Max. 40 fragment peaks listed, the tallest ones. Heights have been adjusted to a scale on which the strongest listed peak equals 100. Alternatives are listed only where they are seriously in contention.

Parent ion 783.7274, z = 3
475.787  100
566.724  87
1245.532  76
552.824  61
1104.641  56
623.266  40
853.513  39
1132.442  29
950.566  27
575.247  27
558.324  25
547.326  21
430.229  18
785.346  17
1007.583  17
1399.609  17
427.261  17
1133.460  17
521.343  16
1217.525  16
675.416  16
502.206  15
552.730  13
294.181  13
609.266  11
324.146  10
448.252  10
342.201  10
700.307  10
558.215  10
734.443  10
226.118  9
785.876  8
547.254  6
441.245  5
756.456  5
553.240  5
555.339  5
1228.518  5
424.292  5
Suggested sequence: HWNHPDSEELPGPPVVKPQSV 99%
Theoretical neutral mass: 2348.1549 Da; Error: +2.3 ppm; Bonds covered: 11 of 20; Species: Homo sapiens; Residues the ladder does not order: H1-W2, N3-H4, P5-E8, P18-V21
Fragment matches:
PQ internal: 226.118
PPV internal: 294.181
b2: 324.146
PVVK internal: 424.292
y8++: 427.261
y4: 430.229
KPQS internal: 441.245
PGPPV internal: 448.252
y9++: 475.787
b8++: 502.206
PPVVK internal: 521.343
a4: 547.254
PGPPVV internal: 547.326
y11++: 552.824
b4-NH3: 558.215
y5: 558.324
b9++: 566.724
b4: 575.247
b10++: 623.266
b12++: 700.307
y7: 756.456
y8: 853.513
y9: 950.566
y10: 1007.583
y11: 1104.641
b9: 1132.442
a10: 1217.525
b10: 1245.532
b12: 1399.609

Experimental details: The sample derives from Homo sapiens. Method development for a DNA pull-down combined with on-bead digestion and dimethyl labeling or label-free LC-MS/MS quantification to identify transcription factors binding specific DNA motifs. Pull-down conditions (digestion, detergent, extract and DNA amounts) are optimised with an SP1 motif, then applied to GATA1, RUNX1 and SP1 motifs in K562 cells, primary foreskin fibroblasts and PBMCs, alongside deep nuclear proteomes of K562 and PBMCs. Sample details: material: peripheral blood mononuclear cell nuclear extract; treatment: none (nuclear proteome); extract: nuclear extract, FASP digest; method: label-free, SAX fractionation; fraction: SAX pH 8. How were the ions fragmented? By HCD.